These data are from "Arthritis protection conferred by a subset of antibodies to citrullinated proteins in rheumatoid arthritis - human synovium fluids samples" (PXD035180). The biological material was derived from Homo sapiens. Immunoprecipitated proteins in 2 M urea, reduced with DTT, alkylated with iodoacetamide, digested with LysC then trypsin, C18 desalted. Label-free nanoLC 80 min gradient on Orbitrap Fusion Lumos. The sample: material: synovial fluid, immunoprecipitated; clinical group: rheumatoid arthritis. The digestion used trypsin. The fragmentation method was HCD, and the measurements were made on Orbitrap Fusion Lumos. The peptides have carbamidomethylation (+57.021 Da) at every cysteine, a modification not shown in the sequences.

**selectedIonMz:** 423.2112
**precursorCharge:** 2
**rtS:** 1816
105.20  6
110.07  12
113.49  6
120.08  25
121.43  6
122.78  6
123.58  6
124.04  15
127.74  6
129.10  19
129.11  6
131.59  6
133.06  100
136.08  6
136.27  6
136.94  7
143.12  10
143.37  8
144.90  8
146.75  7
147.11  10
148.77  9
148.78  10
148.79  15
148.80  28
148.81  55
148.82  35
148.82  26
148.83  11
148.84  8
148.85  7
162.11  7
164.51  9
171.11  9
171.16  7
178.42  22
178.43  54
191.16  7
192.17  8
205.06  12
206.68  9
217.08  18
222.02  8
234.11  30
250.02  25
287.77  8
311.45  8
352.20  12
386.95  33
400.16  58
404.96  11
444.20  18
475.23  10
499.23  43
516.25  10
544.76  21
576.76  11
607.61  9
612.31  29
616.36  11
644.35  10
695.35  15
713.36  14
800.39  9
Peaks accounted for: 133.06: y1 +N | 234.11: y2 +T | 400.16: b3 +FDH | 499.23: b4 +V | 612.31: b5 +I | 713.36: b6 +T | 217.08: y2-17 | 695.35: b6-18 | 110.07: immonium H | 120.08: immonium F
Peptide: FDHVITN [strong]
Modifications: none
Chemical formula: C38H56N10O12
Theoretical neutral mass: 844.4079 Da
Error: -0.1 ppm
Bond coverage: 4 of 6
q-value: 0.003
Protein: Complement C1q subcomponent subunit B (C1QB, P02746)
Position in protein: 142-148
Measured neutral mass: 844.408 Da
Termini: one end was not made by the enzyme
Stretches of unproven order: F1-H3